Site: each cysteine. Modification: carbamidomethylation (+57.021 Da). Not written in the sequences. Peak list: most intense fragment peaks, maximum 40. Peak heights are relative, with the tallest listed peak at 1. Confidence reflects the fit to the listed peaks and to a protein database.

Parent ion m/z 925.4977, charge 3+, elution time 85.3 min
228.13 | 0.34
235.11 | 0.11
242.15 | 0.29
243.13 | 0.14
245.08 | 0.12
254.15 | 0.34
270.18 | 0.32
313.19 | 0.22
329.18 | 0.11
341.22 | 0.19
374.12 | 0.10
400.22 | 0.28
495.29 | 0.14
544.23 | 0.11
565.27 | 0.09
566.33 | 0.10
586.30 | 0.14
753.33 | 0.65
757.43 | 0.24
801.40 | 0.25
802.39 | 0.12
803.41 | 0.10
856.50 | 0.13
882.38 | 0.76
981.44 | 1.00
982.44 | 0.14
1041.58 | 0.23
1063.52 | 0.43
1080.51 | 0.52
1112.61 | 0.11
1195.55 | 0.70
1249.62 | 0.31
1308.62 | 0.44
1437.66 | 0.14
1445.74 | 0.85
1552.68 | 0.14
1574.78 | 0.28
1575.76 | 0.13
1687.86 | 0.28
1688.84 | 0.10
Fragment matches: 586.30 [y5] | 801.40 [y7] | 1063.52 [y9] | 1249.62 [y11] | 1445.74 [y13] | 1574.78 [y14] | 1687.86 [y15] | 400.22 [b4] | 254.15 [b3-H2O] | 495.29 [b5-H2O] | 566.33 [b6-H2O] | 242.15 [internal AIG] | 270.18 [internal IGV] | 313.19 [internal QLA] | 329.18 [internal TVQ] | 341.22 [internal VQL]
Rank 1: ATVQLAYAIGVIEPVSVYVNTHNTSK
Probability: 90%
Modifications: none | Theoretical neutral mass: 2773.4650 Da | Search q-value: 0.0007 | From protein: S-adenosylmethionine synthase (metK, A0A0J8K189) | Protein's organism: Helicobacter pylori | Precursor neutral mass: 2773.471 Da | Stretches of unproven order: A1-Q4, L5-V11, P14-V15, S16-V17, Y18-V19, N20-T21, H22-K26

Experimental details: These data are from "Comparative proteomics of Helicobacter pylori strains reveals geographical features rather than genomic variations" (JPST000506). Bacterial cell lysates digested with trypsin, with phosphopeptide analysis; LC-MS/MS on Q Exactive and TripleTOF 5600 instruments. The sample: organism: Helicobacter pylori. Peptides were produced with trypsin as the protease.